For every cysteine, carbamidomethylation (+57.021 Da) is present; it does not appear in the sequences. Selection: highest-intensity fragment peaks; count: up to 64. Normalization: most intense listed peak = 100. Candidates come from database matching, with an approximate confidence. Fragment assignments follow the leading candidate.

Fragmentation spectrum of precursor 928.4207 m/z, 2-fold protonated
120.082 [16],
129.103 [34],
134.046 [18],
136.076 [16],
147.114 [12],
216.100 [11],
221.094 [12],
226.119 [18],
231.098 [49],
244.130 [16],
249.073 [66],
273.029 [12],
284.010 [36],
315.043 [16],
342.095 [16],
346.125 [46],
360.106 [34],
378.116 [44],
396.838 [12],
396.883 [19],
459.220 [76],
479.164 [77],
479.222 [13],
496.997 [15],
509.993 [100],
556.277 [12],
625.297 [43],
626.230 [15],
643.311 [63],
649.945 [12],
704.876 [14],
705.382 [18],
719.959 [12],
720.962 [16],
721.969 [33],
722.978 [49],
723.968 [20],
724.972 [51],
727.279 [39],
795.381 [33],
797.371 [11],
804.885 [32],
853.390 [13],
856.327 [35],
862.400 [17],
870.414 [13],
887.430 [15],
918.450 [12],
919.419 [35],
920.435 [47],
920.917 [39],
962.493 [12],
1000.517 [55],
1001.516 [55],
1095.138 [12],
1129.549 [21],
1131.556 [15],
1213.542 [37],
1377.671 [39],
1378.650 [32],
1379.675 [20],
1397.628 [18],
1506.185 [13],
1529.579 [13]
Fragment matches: 134.046 y1 +D; 249.073 y2 +D; 378.116 y3 +E; 479.164 y4 +T; 626.230 y5 +F; 727.279 y6 +T; 856.327 y7 +E; 1213.542 y10 +PFI; 1397.628 y12 +PS; 244.130 b2 +DK; 459.220 b4 +NT; 556.277 b5 +P; 643.311 b6 +S; 887.430 b8 +PF; 1000.517 b9 +I; 1129.549 b10 +E; 1377.671 b12 +TF; 360.106 y3-H2O; 862.400 y15-NH3^2; 226.119 b2-H2O; 625.297 b6-H2O; 870.414 b8-NH3; 795.381 b14-H2O^2; 853.390 b15-NH3^2; 919.419 parent-H2O^2; 216.100 internal NT; 231.098 internal ET; 346.125 internal TED; 120.082 Imm-F; 1001.516 b9 13C
Proposed peptide: DKNTPSPFIETFTEDD, 99%
PTMs: none | Calculated monoisotopic mass: 1854.8160 Da | Precursor mass error: +5.9 ppm | Share of listed intensity explained: 56% | Organism: Homo sapiens | Measured neutral mass: 1854.827 Da

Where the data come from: Species: Homo sapiens. Fragmentation was carried out by HCD.